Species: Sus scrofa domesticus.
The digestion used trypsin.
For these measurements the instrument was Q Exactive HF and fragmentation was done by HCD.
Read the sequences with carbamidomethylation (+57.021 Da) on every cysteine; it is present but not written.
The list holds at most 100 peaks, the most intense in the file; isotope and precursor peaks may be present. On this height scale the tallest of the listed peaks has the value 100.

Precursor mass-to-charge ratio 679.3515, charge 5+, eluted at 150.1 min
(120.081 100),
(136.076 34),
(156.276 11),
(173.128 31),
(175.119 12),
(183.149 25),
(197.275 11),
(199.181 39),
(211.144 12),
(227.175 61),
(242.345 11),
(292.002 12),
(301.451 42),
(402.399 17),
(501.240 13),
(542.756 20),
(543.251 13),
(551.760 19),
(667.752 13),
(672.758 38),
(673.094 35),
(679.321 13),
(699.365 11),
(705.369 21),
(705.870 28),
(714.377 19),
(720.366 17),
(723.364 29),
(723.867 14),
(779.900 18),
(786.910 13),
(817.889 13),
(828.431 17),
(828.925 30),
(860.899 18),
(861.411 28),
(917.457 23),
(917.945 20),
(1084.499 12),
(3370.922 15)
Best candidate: LLVPQCHHLLDTYFPLVVDHFQSQMNLK (confidence 0.60)
Precursor neutral mass: 3391.721 Da
Labelled peaks: 720.366 -> y6, 723.364 -> y12++, 779.900 -> y13++, 828.431 -> y14++, 227.175 -> b2, 714.377 -> b12++, 705.369 -> b12-H2O++, 705.870 -> b12-NH3++, 786.910 -> b13-H2O++, 199.181 -> a2, 183.149 -> int. PL-CO, 211.144 -> int. PL, 120.081 -> immonium F, 136.076 -> immonium Y, 723.867 -> y12++ isotope